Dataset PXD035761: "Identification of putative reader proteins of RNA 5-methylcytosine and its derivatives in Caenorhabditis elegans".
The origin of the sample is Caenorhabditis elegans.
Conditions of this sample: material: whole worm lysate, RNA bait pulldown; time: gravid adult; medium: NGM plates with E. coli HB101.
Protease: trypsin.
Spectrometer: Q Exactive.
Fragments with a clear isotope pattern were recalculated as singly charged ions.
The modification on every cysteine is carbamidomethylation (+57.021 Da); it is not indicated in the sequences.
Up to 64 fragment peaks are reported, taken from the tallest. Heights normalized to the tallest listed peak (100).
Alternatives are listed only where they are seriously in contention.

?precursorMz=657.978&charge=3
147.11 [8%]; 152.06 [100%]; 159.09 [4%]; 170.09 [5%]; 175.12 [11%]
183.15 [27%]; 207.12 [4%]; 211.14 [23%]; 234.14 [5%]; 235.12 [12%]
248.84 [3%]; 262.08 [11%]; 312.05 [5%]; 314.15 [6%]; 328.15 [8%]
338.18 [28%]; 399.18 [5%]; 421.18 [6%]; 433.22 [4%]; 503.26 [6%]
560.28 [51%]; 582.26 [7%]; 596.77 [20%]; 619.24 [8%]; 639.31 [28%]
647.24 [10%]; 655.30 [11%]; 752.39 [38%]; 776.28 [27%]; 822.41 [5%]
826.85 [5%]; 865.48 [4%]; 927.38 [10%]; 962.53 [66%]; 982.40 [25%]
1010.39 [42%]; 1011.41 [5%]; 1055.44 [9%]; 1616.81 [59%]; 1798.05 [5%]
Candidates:
* [-17.0265]-QEDPGHEPHPLIGAYNSK, secure
Chemical formula: C87H126N24O29 | Monoisotopic mass: 1970.9123 Da | Matched intensity: 56% | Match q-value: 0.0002 | Taxon: Caenorhabditis elegans
Peak identities:
147.11 [8%] y1; 152.06 [100%] none; 159.09 [4%] none; 170.09 [5%] none; 175.12 [11%] none
183.15 [27%] int. PL-CO; 207.12 [4%] int. PH-CO; 211.14 [23%] int. PL; 234.14 [5%] y2; 235.12 [12%] int. PH
248.84 [3%] none; 262.08 [11%] none; 312.05 [5%] none; 314.15 [6%] none; 328.15 [8%] none
338.18 [28%] none; 399.18 [5%] none; 421.18 [6%] int. PGHE; 433.22 [4%] none; 503.26 [6%] none
560.28 [51%] none; 582.26 [7%] none; 596.77 [20%] none; 619.24 [8%] a6; 639.31 [28%] y6
647.24 [10%] b6; 655.30 [11%] int. PGHEPH; 752.39 [38%] y7; 776.28 [27%] b7; 822.41 [5%] none
826.85 [5%] none; 865.48 [4%] y8; 927.38 [10%] none; 962.53 [66%] y9; 982.40 [25%] a9
1010.39 [42%] b9; 1011.41 [5%] none; 1055.44 [9%] none; 1616.81 [59%] y15; 1798.05 [5%] none